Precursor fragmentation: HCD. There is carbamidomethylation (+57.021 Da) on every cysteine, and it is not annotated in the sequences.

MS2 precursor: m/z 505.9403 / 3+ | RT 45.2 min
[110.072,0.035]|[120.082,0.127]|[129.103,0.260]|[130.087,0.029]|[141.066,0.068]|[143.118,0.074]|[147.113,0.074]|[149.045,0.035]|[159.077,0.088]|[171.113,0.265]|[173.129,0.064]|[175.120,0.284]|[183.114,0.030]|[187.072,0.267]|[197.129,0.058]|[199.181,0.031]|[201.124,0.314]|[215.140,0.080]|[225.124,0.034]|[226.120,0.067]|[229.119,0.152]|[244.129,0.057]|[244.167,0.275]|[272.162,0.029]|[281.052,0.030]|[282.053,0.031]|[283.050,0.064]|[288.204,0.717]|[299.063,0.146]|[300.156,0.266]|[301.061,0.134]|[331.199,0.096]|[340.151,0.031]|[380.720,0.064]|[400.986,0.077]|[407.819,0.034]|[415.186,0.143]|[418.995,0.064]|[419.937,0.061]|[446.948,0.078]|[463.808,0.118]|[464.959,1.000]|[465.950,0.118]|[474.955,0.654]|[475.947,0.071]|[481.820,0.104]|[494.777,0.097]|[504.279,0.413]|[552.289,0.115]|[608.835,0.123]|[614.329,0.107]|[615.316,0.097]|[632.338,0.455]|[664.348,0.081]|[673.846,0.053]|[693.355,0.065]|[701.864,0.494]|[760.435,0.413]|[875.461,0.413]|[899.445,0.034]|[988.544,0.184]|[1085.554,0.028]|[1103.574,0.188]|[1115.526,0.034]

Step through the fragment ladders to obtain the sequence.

From precursor m/z 505.9403 and charge 3+, the neutral mass comes to 1514.799 Da.

The y ladder begins at 19.018 (water plus a proton) and is read from the C-terminus:
y1 175.120: +156.102 = R
y2 288.204: +113.084 = L/I
y4 504.279: +216.075 = tentatively D + T, or E + S, order unknown
y5 632.338: +128.059 = Q
y6 760.435: +128.097 = K
y7 875.461: +115.026 = D
y8 988.544: +113.083 = L/I
y9 1103.574: +115.030 = D
Step from the last y ion to MH+: 412.23 = unidentified residues

b series, N-terminal end first, starting from the mass of a proton (1.007):
b2 171.113: +170.106 = tentatively A + V, or G + L/I, order unknown
b3 300.156: +129.043 = E

Across the two ladders, b 300.156 to the complement of y 1103.574: 113.08 = L/I

That gives {170.106}ELDLDKQ{216.075}LR; these steps do not settle the rest. Mass does not tell L from I, so L stands for either.

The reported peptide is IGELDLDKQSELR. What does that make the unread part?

- IG: calculated 170.106, observed 170.106
- SE: calculated 216.075, observed 216.075
The peptide's calculated mass is 1514.794 Da.

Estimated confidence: very high, 99%
Explained peaks:
143.118 → a2
159.077 → int(GE-CO)
171.113 → b2
175.120 → y1
187.072 → int(GE)
201.124 → int(LD-CO)
229.119 → int(LD)
244.129 → y4-NH3++
272.162 → a3
288.204 → y2
300.156 → b3
380.720 → y6++
415.186 → int(GELD)
494.777 → y8++
504.279 → y4
552.289 → y9++
608.835 → y10++
614.329 → y5-H2O
615.316 → y5-NH3
632.338 → y5
664.348 → y11-H2O++
693.355 → y12-NH3++
701.864 → y12++
760.435 → y6
875.461 → y7
988.544 → y8
1085.554 → y9-H2O
1103.574 → y9